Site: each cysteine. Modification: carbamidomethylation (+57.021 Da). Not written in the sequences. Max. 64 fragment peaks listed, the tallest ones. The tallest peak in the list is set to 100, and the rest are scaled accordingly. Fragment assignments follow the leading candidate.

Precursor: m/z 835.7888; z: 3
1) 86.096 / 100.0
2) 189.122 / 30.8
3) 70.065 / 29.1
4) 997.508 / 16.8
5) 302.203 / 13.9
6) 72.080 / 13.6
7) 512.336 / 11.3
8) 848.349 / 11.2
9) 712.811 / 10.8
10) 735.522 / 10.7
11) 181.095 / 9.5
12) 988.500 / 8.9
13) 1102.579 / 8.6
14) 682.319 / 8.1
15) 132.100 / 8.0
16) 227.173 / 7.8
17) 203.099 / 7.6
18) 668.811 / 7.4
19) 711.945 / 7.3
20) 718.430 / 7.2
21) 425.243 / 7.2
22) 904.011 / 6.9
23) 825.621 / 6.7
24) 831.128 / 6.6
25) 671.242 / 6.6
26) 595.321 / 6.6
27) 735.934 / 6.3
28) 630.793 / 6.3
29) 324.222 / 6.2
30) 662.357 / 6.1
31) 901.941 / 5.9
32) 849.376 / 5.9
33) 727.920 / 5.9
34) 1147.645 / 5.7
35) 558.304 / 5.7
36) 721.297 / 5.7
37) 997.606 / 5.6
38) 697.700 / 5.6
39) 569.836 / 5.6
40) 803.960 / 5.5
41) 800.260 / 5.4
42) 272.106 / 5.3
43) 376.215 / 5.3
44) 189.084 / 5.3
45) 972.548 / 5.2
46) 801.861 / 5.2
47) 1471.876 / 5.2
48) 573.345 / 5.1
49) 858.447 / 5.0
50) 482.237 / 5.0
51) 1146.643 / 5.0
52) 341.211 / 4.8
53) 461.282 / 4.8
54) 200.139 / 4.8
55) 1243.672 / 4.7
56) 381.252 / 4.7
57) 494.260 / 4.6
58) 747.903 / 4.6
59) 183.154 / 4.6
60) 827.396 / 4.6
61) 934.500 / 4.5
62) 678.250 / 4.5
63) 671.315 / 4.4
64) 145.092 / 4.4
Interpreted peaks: {"y1": 132.100, "y2": 189.122, "y3": 302.203, "y5": 512.336, "b7": 678.250, "b9": 848.349, "b20(2+)": 997.508, "b22(2+)": 1102.579, "b20-H2O(2+)": 988.500, "int II": 227.173, "int PLL": 324.222, "int HPLL": 461.282, "imm(P)": 70.065, "imm(V)": 72.080, "imm(L/I)": 86.096}
Match: AAMGTMDGIIDTVSAVHPLLPLIGL
Match confidence: very likely
Mods: none | Elemental formula: C112H189N27O33S2 | Mass error: +2.5 ppm | Backbone bonds with an ion: 6 of 24 | Protein: mannitol dehydrogenase (L484_002334, W9R066) | Measured neutral mass: 2504.345 Da | Specificity: one end was not made by the enzyme

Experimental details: Species of origin: Morus alba. Sample conditions: material: suspension culture cells; extract: total protein, phenol extraction, tryptic digest; time: 24 h. Proteolysis was carried out with trypsin. Acquisition details: instrument 6550 iFunnel Q-TOF LC/MS, fragmentation CID.